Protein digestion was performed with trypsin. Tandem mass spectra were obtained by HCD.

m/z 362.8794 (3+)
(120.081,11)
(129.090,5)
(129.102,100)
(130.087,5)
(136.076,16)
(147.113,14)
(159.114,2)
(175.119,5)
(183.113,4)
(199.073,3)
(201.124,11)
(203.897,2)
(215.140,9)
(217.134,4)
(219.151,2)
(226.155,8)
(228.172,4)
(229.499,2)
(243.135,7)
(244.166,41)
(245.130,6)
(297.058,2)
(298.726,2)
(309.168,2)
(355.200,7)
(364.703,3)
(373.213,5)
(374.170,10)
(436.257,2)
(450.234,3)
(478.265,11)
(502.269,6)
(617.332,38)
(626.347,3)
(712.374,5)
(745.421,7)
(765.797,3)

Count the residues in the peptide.
It has 9 residues.

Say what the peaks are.
y_1 +K 147.113; y_2 +P 244.166; y_3 +E 373.213; y_5 +PF 617.332; y_5²⁺ 309.168; y_6 +K 745.421; b_2 +IE 243.135; y_1-H2O 129.102; y_1-NH3 130.087; y_2-H2O 226.155; y_3-H2O 355.200; y_4-H2O 502.269; y_6-NH3²⁺ 364.703; y_8-H2O²⁺ 478.265; a_2 215.140; PF-CO internal 217.134; VK internal 228.172; PF internal 245.130; PFE internal 374.170; immonium F 120.081

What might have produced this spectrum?
1) IEVKPFEPK (prob. 99%)